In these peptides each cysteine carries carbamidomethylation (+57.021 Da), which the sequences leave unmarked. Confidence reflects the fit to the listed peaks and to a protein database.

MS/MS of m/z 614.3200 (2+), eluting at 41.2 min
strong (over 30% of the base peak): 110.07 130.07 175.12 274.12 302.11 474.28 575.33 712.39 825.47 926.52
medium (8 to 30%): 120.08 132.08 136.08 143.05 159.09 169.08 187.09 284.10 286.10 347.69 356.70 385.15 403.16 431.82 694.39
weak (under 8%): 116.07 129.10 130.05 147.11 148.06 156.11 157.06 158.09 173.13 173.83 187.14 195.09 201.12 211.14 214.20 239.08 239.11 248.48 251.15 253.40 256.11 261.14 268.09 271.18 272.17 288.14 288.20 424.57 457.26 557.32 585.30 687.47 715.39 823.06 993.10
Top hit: N[Deamidated]WTIHTWIR
Estimated confidence: 99%
PTMs: deamidation on N1
Chemical formula: C58H82N16O14
Precursor error: +4.7 ppm
Matched intensity: 69%
Ions assigned:
- y1, 175.12
- y2, 288.20
- y3, 474.28
- y4, 575.33
- y5, 712.39
- y5^2+, 356.70
- y6, 825.47
- y7, 926.52
- b2, 302.11
- b3, 403.16
- y1-NH3, 158.09
- y2-NH3, 271.18
- y3-NH3, 457.26
- y4-H2O, 557.32
- y5-H2O, 694.39
- y5-H2O^2+, 347.69
- b2-H2O, 284.10
- b3-H2O, 385.15
- a2, 274.12
- int(HT), 239.11
- int(IH), 251.15
- int(WT), 288.14
- imm(H), 110.07
- imm(W), 159.09

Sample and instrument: Sample organism: Homo sapiens. Proteins were subjected to digestion with trypsin. Precursors were fragmented using HCD.